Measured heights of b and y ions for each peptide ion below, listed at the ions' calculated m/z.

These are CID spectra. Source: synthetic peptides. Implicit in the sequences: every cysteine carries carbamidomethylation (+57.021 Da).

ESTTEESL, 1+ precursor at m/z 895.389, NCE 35
• 419.177[70] (b4)
• 477.219[70] (y4)
• 548.220[479] (b5)
• 578.267[197] (y5)
• 677.262[1000] (b6)
• 679.314[366] (y6)
• 764.294[930] (b7)
• 766.346[56] (y7)

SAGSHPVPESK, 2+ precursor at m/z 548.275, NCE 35
• 159.076[80] (b2)
• 216.098[140] (b3)
• 234.145[710] (y2)
• 280.158[30] (y5^2+)
• 303.130[30] (b4)
• 363.187[30] (y3)
• 397.214[130] (y7^2+)
• 431.706[70] (b9^2+)
• 440.189[550] (b5)
• 440.730[120] (y8^2+)
• 460.240[800] (y4)
• 469.241[320] (y9^2+)
• 475.222[30] (b10^2+)
• 504.759[260] (y10^2+)
• 537.242[80] (b6)
• 559.309[30] (y5)
• 636.310[620] (b7)
• 656.361[940] (y6)
• 733.363[240] (b8)
• 793.420[110] (y7)
• 862.405[1000] (b9)
• 880.452[30] (y8)
• 937.474[90] (y9)
• 949.437[100] (b10)

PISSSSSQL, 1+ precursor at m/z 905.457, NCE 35
• 260.160[20] (y2)
• 298.176[90] (b3)
• 347.193[70] (y3)
• 385.208[110] (b4)
• 434.225[50] (y4)
• 472.240[140] (b5)
• 521.257[220] (y5)
• 559.272[150] (b6)
• 608.289[470] (y6)
• 646.304[150] (b7)
• 695.321[1000] (y7)
• 774.363[840] (b8)
• 808.405[70] (y8)

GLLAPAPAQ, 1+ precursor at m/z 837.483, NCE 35
• 315.166[430] (y3)
• 355.234[30] (b4)
• 386.203[20] (y4)
• 452.287[50] (b5)
• 483.256[1000] (y5)
• 523.324[320] (b6)
• 554.293[280] (y6)
• 620.377[30] (b7)
• 667.377[60] (y7)
• 691.414[350] (b8)

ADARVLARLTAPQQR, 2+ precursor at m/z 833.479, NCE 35
• 528.289[10] (y4)
• 599.326[10] (y5)
• 682.394[10] (b13^2+)
• 740.447[1000] (y13^2+)
• 746.423[250] (b14^2+)
• 813.458[20] (y7)
• 1491.839[10] (b14)

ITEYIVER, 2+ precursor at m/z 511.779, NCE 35
• 175.119[70] (y1)
• 215.139[310] (b2)
• 304.162[160] (y2)
• 344.182[60] (b3)
• 403.230[380] (y3)
• 404.714[100] (y6^2+)
• 455.237[100] (y7^2+)
• 516.314[140] (y4)
• 620.329[120] (b5)
• 679.377[460] (y5)
• 719.397[60] (b6)
• 808.420[1000] (y6)
• 848.440[40] (b7)
• 909.468[190] (y7)

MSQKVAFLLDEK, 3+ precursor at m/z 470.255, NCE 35
• 219.080[50] (b2)
• 252.637[20] (y4^2+)
• 276.155[230] (y2)
• 309.179[110] (y5^2+)
• 323.173[40] (b6^2+)
• 347.138[10] (b3)
• 382.713[120] (y6^2+)
• 391.182[100] (y3)
• 396.707[70] (b7^2+)
• 418.232[20] (y7^2+)
• 453.249[140] (b8^2+)
• 475.233[10] (b4)
• 504.266[340] (y4)
• 509.791[40] (b9^2+)
• 531.813[40] (y9^2+)
• 567.305[150] (b10^2+)
• 574.302[40] (b5)
• 595.843[160] (y10^2+)
• 617.350[170] (y5)
• 631.826[10] (b11^2+)
• 639.359[1000] (y11^2+)
• 645.339[120] (b6)
• 764.419[100] (y6)
• 792.407[90] (b7)
• 835.456[30] (y7)
• 905.491[30] (b8)
• 934.524[10] (y8)